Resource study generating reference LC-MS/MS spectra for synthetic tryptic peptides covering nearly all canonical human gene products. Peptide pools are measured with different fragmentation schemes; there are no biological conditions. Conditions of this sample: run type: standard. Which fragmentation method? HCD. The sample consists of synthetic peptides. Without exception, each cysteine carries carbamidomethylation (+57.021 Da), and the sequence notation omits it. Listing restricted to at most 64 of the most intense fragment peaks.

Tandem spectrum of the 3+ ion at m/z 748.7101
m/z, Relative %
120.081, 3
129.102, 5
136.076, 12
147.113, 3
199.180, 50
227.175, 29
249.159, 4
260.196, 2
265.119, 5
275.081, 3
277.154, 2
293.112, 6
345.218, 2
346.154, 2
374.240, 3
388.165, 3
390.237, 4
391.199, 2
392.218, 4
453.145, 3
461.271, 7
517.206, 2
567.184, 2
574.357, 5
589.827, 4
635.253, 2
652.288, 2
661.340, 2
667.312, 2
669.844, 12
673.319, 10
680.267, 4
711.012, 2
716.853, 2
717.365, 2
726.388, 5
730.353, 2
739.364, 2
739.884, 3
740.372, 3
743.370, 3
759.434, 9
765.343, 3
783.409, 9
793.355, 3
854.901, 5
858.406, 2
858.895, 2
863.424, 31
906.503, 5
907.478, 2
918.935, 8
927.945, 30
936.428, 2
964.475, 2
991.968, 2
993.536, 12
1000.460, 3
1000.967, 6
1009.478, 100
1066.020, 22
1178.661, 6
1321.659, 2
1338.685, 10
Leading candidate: ILYECNICGKSFGQLSNLK
Est. probability: 0.99
Chemical formula: C98H158N26O30S2 | Share of listed intensity explained: 88% | Observed mass: 2243.108 Da | Order not shown by the fragments: G9-K10, G13-Q14
What each peak is: [(120.081, "Imm-F"), (129.102, "y1-H2O"), (136.076, "Imm-Y"), (147.113, "y1"), (199.180, "a2"), (227.175, "b2"), (249.159, "int. LY-CO"), (260.196, "y2"), (265.119, "int. YE-CO"), (275.081, "int. CN"), (277.154, "int. LY"), (293.112, "int. YE"), (346.154, "int. CGK"), (374.240, "y3"), (388.165, "int. CNI"), (390.237, "b3"), (453.145, "int. YEC"), (461.271, "y4"), (517.206, "int. ECNI"), (567.184, "int. YECN"), (574.357, "y5"), (589.827, "y11^2+"), (669.844, "y12^2+"), (673.319, "y17^3+"), (711.012, "y18^3+"), (726.388, "y13^2+"), (759.434, "y7"), (783.409, "y14^2+"), (793.355, "b6"), (863.424, "y15^2+"), (906.503, "y8"), (918.935, "y16-H2O^2+"), (927.945, "y16^2+"), (993.536, "y9"), (1000.967, "y17-NH3^2+"), (1009.478, "y17^2+"), (1066.020, "y18^2+"), (1178.661, "y11"), (1321.659, "y12-NH3"), (1338.685, "y12")]